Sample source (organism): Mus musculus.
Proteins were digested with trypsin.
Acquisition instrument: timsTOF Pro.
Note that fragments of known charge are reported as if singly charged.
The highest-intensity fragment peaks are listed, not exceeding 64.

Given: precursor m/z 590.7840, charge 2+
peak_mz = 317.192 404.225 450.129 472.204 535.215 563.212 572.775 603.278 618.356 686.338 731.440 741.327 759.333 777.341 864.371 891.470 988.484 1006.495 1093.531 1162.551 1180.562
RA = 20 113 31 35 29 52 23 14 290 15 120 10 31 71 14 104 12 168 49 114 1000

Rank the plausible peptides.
{"SSDC[+57.0215]IK[+86.0368]SAAR": "fairly confident"}

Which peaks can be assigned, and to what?
y3	317.192
y4	404.225
y5	618.356
y6	731.440
y7	891.470
y8	1006.495
y9	1093.531
b4	450.129
b5	563.212
b6	777.341
b7	864.371
y8-H2O	988.484
b6-H2O	759.333
a5	535.215
prec	1180.562
int. DC[+57.0215]IK[+86.0368]	603.278

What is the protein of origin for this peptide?
Neprilysin (Mme, Q61391), residues 59 to 68.

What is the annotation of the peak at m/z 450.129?
Ion b4 is the peak at m/z 450.129: the first 4 residues (SSDC), charge 1+.

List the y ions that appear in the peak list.
y3, y4, y5, y6, y7, y8 and y9.

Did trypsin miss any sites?
None were missed.